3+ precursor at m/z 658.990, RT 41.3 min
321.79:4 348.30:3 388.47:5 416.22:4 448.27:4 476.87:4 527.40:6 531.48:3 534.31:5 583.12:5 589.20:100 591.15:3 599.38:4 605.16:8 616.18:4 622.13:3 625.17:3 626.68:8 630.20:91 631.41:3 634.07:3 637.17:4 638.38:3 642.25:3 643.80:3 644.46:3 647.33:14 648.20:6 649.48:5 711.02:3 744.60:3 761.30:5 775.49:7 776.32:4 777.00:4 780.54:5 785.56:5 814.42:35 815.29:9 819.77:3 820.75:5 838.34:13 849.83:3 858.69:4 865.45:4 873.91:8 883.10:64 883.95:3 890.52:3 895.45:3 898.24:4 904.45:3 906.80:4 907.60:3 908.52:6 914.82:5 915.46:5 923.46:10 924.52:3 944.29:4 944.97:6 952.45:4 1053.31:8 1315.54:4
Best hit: PLHGQDLFYEDEDLRK
Conf.: 0.99
Modified residues: none
Elemental formula: C88H131N23O29
Matched intensity: 59%
Backbone bonds with an ion: 9 of 15
Protein match: Phosphofurin acidic cluster sorting protein 1 (Pacs1, Q8K212)
Termini: one end was not made by the enzyme
Ions assigned:
321.79 4 unassigned
348.30 3 b3
388.47 5 unassigned
416.22 4 y3
448.27 4 unassigned
476.87 4 unassigned
527.40 6 unassigned
531.48 3 y4
534.31 5 y8^2
583.12 5 unassigned
589.20 100 y14^3
591.15 3 unassigned
599.38 4 unassigned
605.16 8 unassigned
616.18 4 unassigned
622.13 3 unassigned
625.17 3 unassigned
626.68 8 unassigned
630.20 91 b6-H2O
631.41 3 unassigned
634.07 3 unassigned
637.17 4 unassigned
638.38 3 unassigned
642.25 3 unassigned
643.80 3 unassigned
644.46 3 unassigned
647.33 14 unassigned
648.20 6 unassigned
649.48 5 unassigned
711.02 3 unassigned
744.60 3 unassigned
761.30 5 b7
775.49 7 y6
776.32 4 y6 iso1
777.00 4 unassigned
780.54 5 b13^2
785.56 5 unassigned
814.42 35 y13^2
815.29 9 unassigned
819.77 3 unassigned
820.75 5 unassigned
838.34 13 unassigned
849.83 3 unassigned
858.69 4 unassigned
865.45 4 unassigned
873.91 8 unassigned
883.10 64 y14^2
883.95 3 unassigned
890.52 3 unassigned
895.45 3 unassigned
898.24 4 unassigned
904.45 3 y7
906.80 4 unassigned
907.60 3 unassigned
908.52 6 b8
914.82 5 unassigned
915.46 5 unassigned
923.46 10 unassigned
924.52 3 unassigned
944.29 4 unassigned
944.97 6 unassigned
952.45 4 unassigned
1053.31 8 unassigned
1315.54 4 b11

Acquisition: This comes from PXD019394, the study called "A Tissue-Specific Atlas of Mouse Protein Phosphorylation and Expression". Origin (species): Mus musculus. Sample conditions: run type: fraction series; material: testis; extract: phosphopeptides, SCX-IMAC enrichment; fraction: 11. Proteins were cut into peptides with trypsin. The spectra come from LTQ Orbitrap, and fragmentation was by CID. Expect fragment mass errors of up to 0.5 m/z.